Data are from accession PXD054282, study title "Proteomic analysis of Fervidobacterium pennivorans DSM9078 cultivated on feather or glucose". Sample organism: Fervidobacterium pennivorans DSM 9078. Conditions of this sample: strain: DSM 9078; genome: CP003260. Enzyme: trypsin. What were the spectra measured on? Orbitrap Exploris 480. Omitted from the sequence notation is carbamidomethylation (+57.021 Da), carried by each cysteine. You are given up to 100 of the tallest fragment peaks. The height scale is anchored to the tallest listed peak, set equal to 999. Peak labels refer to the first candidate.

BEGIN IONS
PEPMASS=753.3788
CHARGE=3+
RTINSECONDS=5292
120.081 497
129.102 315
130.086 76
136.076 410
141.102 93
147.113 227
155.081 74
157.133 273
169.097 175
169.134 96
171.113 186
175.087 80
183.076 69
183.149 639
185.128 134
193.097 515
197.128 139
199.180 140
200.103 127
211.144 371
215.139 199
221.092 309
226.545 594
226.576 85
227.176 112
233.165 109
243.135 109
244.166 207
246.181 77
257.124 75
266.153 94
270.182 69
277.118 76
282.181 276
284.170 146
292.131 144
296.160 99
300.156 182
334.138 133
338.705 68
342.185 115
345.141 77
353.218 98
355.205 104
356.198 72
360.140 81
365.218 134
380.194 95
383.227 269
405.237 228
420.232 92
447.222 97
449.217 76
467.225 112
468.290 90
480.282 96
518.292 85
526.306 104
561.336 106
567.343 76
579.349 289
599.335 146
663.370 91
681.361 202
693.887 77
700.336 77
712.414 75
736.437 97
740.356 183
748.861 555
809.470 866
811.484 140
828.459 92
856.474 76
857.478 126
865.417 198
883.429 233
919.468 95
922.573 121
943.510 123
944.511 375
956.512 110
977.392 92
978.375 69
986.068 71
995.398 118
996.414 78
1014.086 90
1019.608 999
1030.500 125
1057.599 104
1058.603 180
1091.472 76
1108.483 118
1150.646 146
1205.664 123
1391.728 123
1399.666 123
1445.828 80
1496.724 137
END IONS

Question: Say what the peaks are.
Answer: 147.113 = y1 | 284.170 = y2 | 355.205 = y3 | 468.290 = y4 | 599.335 = y5 | 712.414 = y6 | 809.470 = y7 | 405.237 = y7(2+) | 922.573 = y8 | 1019.608 = y9 | 1150.646 = y10 | 221.092 = b2 | 292.131 = b3 | 995.398 = b9 | 1108.483 = b10 | 129.102 = y1-H2O | 130.086 = y1-NH3 | 977.392 = b9-H2O | 978.375 = b9-NH3 | 1091.472 = b10-NH3 | 193.097 = a2 | 342.185 = internal-LMP | 345.141 = internal-TNE | 360.140 = internal-ETE | 526.306 = internal-PIMLA | 136.076 = immonium Y

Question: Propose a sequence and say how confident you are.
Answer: GYATNETEELMPLPIMLAHK
Match probability: 99%